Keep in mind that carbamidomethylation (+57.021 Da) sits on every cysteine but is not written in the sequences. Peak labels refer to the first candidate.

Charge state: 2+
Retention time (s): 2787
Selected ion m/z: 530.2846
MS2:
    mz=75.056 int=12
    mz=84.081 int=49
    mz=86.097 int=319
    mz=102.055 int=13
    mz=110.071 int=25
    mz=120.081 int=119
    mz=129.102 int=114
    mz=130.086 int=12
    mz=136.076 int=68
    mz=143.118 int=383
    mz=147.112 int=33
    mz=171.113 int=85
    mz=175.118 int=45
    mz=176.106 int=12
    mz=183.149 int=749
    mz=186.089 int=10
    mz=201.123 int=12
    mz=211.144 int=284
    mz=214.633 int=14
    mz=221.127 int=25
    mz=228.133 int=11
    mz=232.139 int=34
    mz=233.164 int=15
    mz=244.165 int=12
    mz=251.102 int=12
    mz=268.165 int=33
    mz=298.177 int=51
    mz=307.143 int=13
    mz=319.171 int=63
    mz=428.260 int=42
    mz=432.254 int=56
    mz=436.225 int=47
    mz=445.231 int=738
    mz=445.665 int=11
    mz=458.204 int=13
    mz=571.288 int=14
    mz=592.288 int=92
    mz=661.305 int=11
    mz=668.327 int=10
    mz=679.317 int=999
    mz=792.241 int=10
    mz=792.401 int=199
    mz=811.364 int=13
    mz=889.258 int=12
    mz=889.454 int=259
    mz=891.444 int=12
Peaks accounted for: {"y1 +R": 175.118, "y2 +G": 232.139, "y3 +S": 319.171, "y4 +I": 432.254, "y5 +C": 592.288, "y6 +S": 679.317, "y7 +I": 792.401, "y8 +P": 889.454, "y8++": 445.231, "b2 +GI": 171.113, "b3 +P": 268.165, "y6-H2O": 661.305, "y8-H2O++": 436.225, "a2": 143.118, "int. IP-CO": 183.149, "int. IS": 201.123, "int. IP": 211.144, "int. PIS": 298.177, "int. PISC": 458.204, "int. PISCI": 571.288, "Imm-L/I": 86.097}
Assignment: GIPISCISGR
Chance of being right: 99%
Bonds covered: 8 of 9
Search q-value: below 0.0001
From protein: Transferrin (A0A7M7QMN1)
Order not fixed by the main ion series: G1-I2

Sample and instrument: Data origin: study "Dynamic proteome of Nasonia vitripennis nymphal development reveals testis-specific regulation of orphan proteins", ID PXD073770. Source organism: Nasonia vitripennis. The protease here was trypsin. The instrument was Q Exactive HF.